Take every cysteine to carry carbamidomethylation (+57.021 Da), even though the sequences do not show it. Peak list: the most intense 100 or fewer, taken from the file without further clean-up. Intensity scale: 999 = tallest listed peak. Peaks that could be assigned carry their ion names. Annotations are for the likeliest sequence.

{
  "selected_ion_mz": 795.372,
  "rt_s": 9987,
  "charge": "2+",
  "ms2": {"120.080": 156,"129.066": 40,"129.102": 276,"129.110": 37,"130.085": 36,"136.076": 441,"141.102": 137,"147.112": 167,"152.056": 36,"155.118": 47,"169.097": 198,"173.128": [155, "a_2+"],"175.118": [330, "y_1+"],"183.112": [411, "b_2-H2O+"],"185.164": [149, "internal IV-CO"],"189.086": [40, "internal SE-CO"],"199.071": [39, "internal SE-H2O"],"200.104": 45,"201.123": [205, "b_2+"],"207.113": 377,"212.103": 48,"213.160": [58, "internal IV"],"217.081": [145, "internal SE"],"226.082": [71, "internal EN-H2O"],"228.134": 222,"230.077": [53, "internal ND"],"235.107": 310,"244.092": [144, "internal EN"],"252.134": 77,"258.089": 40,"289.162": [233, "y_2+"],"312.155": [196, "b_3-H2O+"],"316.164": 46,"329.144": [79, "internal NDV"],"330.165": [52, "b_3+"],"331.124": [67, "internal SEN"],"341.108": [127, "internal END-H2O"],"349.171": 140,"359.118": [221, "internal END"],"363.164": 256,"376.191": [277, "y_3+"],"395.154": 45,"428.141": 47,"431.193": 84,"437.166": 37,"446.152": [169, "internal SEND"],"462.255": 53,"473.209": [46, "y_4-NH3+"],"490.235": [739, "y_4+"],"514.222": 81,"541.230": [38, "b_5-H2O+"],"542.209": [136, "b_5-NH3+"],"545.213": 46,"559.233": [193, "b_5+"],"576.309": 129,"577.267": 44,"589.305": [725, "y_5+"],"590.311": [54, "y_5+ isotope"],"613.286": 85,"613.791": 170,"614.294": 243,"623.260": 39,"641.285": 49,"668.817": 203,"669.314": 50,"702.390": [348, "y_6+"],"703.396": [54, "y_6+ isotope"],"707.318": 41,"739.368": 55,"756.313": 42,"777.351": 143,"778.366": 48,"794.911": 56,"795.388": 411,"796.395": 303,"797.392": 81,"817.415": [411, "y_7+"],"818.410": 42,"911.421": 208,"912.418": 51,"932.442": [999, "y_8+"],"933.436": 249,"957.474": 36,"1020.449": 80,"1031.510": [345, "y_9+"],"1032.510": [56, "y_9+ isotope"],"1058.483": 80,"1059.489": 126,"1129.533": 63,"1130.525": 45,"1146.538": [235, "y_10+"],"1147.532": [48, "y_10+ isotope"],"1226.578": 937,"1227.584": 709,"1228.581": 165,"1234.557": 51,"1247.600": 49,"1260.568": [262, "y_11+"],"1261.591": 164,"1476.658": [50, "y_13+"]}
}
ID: LSENDVDDIVNSNR
Certainty: very strong
Explained intensity: 48% | From protein: Death domain-containing protein (TRIADDRAFT_60665, B3S917) | Position in protein: 171-184

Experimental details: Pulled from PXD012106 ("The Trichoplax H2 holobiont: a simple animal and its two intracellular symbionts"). In terms of species, the sample is from Trichoplax sp. H2. Experimental condition: material: whole animals. Cleaved with trypsin. The instrument in this experiment was Q Exactive; ions were fragmented by HCD.